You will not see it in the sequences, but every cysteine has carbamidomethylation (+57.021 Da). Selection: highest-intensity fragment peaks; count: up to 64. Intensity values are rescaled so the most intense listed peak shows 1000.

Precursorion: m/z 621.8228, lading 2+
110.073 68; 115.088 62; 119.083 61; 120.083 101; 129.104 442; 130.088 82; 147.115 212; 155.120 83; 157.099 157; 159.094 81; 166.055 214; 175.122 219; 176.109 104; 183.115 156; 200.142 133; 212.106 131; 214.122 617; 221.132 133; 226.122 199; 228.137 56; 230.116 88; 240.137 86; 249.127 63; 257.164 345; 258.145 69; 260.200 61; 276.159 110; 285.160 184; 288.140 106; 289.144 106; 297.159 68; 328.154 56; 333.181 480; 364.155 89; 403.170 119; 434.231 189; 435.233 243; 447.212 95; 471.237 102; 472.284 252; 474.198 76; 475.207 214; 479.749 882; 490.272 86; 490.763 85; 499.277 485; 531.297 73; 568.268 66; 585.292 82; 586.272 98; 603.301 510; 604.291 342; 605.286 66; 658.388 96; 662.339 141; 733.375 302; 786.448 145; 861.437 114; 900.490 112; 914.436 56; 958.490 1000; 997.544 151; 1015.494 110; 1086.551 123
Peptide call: GVGAPQAMEQVR
P(correct): 99%
Mods: none; Theoretical neutral mass: 1241.6187 Da; Explained intensity: 44%; Bond coverage: 8 of 11; Protein: 2-succinyl-5-enolpyruvyl-6-hydroxy-3-cyclohexene-1-carboxylate synthase (menD, A0AAW9JUB2); Residues: 114-125; Protein's organism: Carnobacterium maltaromaticum
Fragment assignments: 175.122: y1 | 531.297: y4 | 662.339: y5 | 733.375: y6 | 861.437: y7 | 958.490: y8 | 479.749: y8++ | 1086.551: y10 | 157.099: b2 | 214.122: b3 | 285.160: b4 | 257.164: y2-NH3 | 471.237: y8-NH3++ | 129.104: a2 | 200.142: QV-CO internal | 226.122: PQ internal | 228.137: QV internal | 297.159: APQ internal

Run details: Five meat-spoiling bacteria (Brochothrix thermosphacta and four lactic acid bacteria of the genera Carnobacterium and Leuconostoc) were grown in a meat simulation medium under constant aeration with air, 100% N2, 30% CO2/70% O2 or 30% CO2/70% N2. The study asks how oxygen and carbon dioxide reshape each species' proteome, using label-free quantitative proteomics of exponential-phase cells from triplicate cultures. Sample conditions: material: bacterial cells; medium: meat simulation medium; time: exponential growth phase. Proteins were cut into peptides with trypsin. The fragmentation method was HCD, and the measurements were made on Q Exactive HF-X.